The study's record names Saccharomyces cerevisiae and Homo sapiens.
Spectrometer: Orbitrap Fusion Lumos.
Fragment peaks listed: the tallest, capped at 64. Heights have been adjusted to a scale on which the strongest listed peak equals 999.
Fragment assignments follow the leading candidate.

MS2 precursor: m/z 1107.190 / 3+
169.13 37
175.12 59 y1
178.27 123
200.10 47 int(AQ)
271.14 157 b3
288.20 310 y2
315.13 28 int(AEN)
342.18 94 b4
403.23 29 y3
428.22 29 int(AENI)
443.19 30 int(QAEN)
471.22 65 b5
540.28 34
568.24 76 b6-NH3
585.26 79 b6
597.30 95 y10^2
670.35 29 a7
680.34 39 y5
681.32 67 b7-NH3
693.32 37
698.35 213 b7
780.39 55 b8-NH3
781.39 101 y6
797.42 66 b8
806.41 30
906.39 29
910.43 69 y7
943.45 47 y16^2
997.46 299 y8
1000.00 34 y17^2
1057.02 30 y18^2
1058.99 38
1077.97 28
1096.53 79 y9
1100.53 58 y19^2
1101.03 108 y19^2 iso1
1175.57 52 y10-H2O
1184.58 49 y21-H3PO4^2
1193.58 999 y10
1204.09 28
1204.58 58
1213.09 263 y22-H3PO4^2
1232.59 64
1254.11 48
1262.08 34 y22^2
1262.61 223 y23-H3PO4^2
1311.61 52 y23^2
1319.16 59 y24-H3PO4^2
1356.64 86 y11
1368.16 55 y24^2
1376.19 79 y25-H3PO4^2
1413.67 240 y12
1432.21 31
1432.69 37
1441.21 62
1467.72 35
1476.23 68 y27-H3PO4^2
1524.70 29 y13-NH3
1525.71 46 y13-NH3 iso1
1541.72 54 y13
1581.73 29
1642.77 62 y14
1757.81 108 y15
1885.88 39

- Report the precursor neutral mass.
  Taking the proton mass 1.00728 off the m/z and then multiplying by 3 gives 3318.548 Da.

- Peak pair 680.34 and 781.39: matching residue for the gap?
  Gap of 101.05 observed, consistent with residue mass 101.05 for threonine (T).

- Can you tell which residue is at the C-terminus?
  R, arginine.

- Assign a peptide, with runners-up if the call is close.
  1. AAQAENIVGS[Phospho]VSNLKDTQGYPVSETNYDIR 0.90
2. AAQAENIVGSVS[Phospho]NLKDTQGYPVSETNYDIR 0.05
The doubt is over which residue is modified.

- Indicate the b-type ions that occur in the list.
  b3, b4, b5, b6, b7 and b8.

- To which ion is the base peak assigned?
  mz=1193.58; ion=y10; description=the last 10 residues (PVSETNYDIR), charge 1+